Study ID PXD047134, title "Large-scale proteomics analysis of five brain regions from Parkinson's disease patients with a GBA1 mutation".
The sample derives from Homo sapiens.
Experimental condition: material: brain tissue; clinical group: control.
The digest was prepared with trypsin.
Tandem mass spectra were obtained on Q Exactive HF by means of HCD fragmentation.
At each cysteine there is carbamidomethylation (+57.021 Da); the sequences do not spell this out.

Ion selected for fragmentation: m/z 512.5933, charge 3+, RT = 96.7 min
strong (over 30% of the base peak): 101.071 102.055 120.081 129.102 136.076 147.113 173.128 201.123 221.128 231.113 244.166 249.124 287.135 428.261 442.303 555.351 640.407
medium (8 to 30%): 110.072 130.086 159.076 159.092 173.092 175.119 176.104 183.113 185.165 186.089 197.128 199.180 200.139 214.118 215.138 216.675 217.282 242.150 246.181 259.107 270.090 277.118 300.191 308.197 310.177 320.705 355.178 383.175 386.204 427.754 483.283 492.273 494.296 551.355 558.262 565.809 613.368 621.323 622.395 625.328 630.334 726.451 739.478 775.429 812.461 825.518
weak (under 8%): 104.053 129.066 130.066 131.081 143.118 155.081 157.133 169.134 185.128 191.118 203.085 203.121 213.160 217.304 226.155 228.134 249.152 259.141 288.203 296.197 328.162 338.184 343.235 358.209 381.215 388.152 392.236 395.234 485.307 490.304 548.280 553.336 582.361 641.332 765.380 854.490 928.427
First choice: EFEFEAHRPFVK (confident)
Formula: C73H102N18O19
Bond coverage: 9 of 11
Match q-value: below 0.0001
Protein match: Sodium channel regulatory subunit beta-3 (SCN3B, Q9NY72)
Protein positions: 125-136
Taxon: Homo sapiens
Assigned peaks: 102.055: a1 | 110.072: immonium H | 120.081: immonium F | 129.102: y1-H2O | 130.086: y1-NH3 | 147.113: y1 | 197.128: y3++ | 246.181: y2 | 249.124: a2 | 259.107: b2-H2O | 277.118: b2 | 388.152: b3-H2O | 392.236: y6++ | 427.754: y7++ | 490.304: y4 | 492.273: y8++ | 565.809: y9++ | 621.323: y10-H2O++ | 630.334: y10++ | 854.490: y7
Apparently also in the isolation window: SIVLQAAVPK, 2+, precursor 513.32. Ions: 201.123: b2 | 244.166: y2 | 300.191: b3 | 343.235: y3 | 485.307: y5 | 613.368: y6 | 726.451: y7 | 825.518: y8